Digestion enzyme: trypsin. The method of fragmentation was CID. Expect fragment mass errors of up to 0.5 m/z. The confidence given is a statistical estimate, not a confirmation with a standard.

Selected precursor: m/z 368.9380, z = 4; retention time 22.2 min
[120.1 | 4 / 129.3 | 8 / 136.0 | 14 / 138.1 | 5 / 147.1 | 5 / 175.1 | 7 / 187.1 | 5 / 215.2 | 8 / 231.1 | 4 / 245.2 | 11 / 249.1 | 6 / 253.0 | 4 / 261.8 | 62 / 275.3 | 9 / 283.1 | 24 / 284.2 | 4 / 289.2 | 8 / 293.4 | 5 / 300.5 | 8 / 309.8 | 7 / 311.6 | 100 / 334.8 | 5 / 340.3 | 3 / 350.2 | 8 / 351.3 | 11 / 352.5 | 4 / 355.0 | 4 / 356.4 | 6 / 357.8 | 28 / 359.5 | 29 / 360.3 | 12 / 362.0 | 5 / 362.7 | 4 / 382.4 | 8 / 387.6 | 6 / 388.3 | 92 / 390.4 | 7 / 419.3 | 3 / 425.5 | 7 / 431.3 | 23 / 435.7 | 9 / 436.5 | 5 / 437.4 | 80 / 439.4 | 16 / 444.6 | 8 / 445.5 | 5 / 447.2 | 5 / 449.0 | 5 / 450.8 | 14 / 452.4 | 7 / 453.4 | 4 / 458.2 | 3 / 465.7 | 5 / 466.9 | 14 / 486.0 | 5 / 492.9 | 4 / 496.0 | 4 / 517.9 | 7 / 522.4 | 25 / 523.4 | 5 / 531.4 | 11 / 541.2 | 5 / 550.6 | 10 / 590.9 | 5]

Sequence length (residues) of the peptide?
The peptide is 12 residues long.

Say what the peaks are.
147.1 [y1] | 275.3 [y2] | 390.4 [y3] | 431.3 [y7 2+] | 466.9 [y8 2+] | 311.6 [y8 3+] | 531.4 [y9 2+] | 388.3 [y10 3+] | 437.4 [y11 3+] | 541.2 [b4] | 522.4 [y9-H2O 2+] | 283.1 [a2] | 245.2 [y4 2+ or y6 3+] | 120.1 [Imm-F] | 136.0 [Imm-Y]

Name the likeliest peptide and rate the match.
YFTEAKDEVDKK
ID confidence: high, 99%

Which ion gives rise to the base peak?
m/z 311.6 corresponds to y8 3+, i.e. the last 8 residues (AKDEVDKK), charge 3+.

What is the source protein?
Uncharacterized protein (A0A8W8IL47), residues 279 to 290 (other genes whose proteins hold it: 1).